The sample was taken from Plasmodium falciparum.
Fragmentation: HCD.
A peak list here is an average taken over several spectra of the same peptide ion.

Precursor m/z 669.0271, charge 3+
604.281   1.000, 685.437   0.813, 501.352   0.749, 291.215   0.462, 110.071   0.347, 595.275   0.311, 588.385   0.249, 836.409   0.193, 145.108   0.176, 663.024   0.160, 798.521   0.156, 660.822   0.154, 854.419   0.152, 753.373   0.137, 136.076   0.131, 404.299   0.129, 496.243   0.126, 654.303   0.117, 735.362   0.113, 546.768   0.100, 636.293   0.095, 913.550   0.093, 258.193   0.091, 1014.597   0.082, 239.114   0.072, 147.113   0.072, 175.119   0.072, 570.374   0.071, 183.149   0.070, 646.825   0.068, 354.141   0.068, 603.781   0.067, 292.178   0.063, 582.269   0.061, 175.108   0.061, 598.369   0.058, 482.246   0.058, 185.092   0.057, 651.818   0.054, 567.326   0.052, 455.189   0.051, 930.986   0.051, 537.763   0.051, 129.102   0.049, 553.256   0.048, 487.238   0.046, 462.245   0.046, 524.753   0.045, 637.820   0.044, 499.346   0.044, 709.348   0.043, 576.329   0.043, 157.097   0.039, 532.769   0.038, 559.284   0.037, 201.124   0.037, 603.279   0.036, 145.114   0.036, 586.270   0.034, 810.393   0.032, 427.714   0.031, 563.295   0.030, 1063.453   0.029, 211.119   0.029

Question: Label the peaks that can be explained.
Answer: 604.281: b9^2, 685.437: y5, 501.352: y3, 291.215: y1, 110.071: immonium H, 595.275: b9-H2O^2, 588.385: y4, 836.409: b6-H2O, 145.108: cleaved tag, 663.024: p-H2O^3, 798.521: y6, 660.822: b10^2, 854.419: b6, 753.373: b5, 404.299: y2, 496.243: b7^2, 654.303: b4, 735.362: b5-H2O, 546.768: b8^2, 636.293: b4-H2O, 913.550: y7, 1014.597: y8, 239.114: int(TH), 570.374: y4-H2O, 354.141: int(HTD), 292.178: b1, 185.092: int(PS), 651.818: b10-H2O^2, 567.326: y9-H2O^2, 455.189: int(THTD), 537.763: b8-H2O^2, 553.256: b3, 487.238: b7-H2O^2, 709.348: b11^2, 576.329: y9^2, 157.097: int(PS-CO), 201.124: int(TV), 211.119: int(TH-CO)

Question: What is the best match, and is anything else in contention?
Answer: (itraq4)-FTC(cam)TVTHTDLPSPLK(itraq4) (confidence 99%)